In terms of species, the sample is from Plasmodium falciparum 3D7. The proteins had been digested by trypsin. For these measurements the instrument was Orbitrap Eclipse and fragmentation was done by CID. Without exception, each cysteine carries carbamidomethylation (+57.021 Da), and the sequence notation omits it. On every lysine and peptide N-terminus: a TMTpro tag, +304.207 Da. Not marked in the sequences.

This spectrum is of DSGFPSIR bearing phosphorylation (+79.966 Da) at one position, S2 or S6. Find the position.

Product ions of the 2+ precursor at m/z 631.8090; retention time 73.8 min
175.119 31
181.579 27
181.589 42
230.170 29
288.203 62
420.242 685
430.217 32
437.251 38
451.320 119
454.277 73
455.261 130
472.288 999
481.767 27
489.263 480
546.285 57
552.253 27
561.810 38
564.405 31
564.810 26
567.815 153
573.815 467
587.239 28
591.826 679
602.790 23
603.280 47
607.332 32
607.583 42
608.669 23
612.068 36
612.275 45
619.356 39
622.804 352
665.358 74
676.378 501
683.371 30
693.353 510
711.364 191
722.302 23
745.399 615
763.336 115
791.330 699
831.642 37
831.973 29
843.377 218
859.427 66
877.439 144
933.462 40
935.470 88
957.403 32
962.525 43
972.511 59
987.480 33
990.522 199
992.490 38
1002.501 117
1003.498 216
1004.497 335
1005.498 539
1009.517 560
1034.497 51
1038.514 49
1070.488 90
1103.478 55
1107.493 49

The modification is placed on S2, which gives DS[Phospho]GFPSIR. The ion evidence from y4 at 472.288, y6 at 676.378 and b4 at 791.330 matches a modified S2 and not a modification on S6.

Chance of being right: 99%
Assigned peaks:
ion	m/z
y4	472.288
b4	791.330
b1	420.242
y7-H3PO4	745.399
b4-H3PO4	693.353
y6	676.378
b2-H3PO4	489.263
prec-H2O²⁺	622.804
y7	843.377
b7-H3PO4	990.522
b6-H3PO4	877.439
y4-NH3	455.261
a4	763.336
b7-H2O	1070.488
y4-H2O	454.277
y2	288.203
b3-H3PO4	546.285
y5	619.356
b6-H2O	957.403
y1	175.119
b2	587.239